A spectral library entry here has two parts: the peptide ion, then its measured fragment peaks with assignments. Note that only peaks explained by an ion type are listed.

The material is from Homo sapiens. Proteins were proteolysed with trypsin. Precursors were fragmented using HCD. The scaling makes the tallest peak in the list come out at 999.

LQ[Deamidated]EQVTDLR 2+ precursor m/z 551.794
201.123 = 60 int VT
215.139 = 434 a(2)
225.124 = 33 b(2)-H2O
229.119 = 64 int DL
240.097 = 123 int EQ-H2O
243.134 = 418 b(2)
258.109 = 58 int EQ
271.176 = 39 y(2)-NH3
288.203 = 787 y(2)
372.177 = 40 b(3)
403.229 = 141 y(3)
500.233 = 50 b(4)
504.277 = 461 y(4)
542.788 = 125 p-H2O++
603.345 = 480 y(5)
714.379 = 157 y(6)-NH3
731.407 = 351 y(6)
842.441 = 55 y(7)-H2O
860.446 = 999 y(7)
971.476 = 46 y(8)-H2O
972.457 = 67 y(8)-NH3
Confidence in the match: 99%

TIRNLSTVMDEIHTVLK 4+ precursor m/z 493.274
102.055 = 216 immonium E
104.053 = 439 immonium M
110.072 = 452 immonium H
129.102 = 519 y(1)-H2O
130.087 = 498 y(1)-NH3
147.113 = 874 y(1)
171.076 = 104 int ST-H2O
173.129 = 999 int LS-CO
187.145 = 837 a(2)
189.087 = 71 int ST
201.123 = 357 int LS
203.122 = 294 int VM-CO
215.141 = 98 b(2)
231.117 = 73 int VM
245.076 = 117 int DE
247.075 = 209 int MD
260.198 = 369 y(2)
299.190 = 185 y(5)++
334.195 = 109 b(6)-H2O++
343.201 = 74 b(6)++
355.733 = 114 y(6)++
359.265 = 90 y(3)
371.240 = 205 b(3)
376.117 = 298 int MDE
411.253 = 392 y(7)-H2O++
451.266 = 77 int IHTV
457.289 = 79 a(4)
460.313 = 327 y(4)
477.764 = 375 y(8)++
485.284 = 725 b(4)
543.286 = 963 y(9)++
570.372 = 304 a(5)
592.821 = 88 y(10)++
597.375 = 601 y(5)
598.371 = 628 b(5)
667.390 = 286 b(6)-H2O
685.400 = 279 b(6)
710.460 = 187 y(6)
768.432 = 280 b(7)-H2O
786.451 = 389 b(7)
839.498 = 288 y(7)
954.524 = 724 y(8)
1085.569 = 607 y(9)
Confidence in the match: 99%

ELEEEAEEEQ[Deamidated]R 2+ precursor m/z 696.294
201.087 = 31 int EA
215.139 = 694 a(2)
225.123 = 294 b(2)-H2O
231.097 = 39 int EE-CO
241.082 = 348 int EE-H2O
243.135 = 220 b(2)
259.092 = 341 int EE
304.161 = 148 y(2)
312.120 = 36 int EEA-H2O
330.128 = 51 int EEA
354.165 = 175 b(3)-H2O
370.125 = 140 int EEE-H2O
372.179 = 33 b(3)
373.156 = 50 y(6)-NH3++
388.135 = 103 int EEE
433.204 = 177 y(3)
483.207 = 107 b(4)-H2O
544.239 = 40 y(4)-H2O
562.247 = 400 y(4)
612.248 = 33 b(5)-H2O
673.282 = 53 y(5)-H2O
691.290 = 494 y(5)
744.317 = 33 y(6)-H2O
762.326 = 999 y(6)
873.360 = 121 y(7)-H2O
891.366 = 674 y(7)
1002.400 = 154 y(8)-H2O
1020.411 = 744 y(8)
1131.449 = 135 y(9)-H2O
1149.457 = 729 y(9)
Confidence in the match: 99%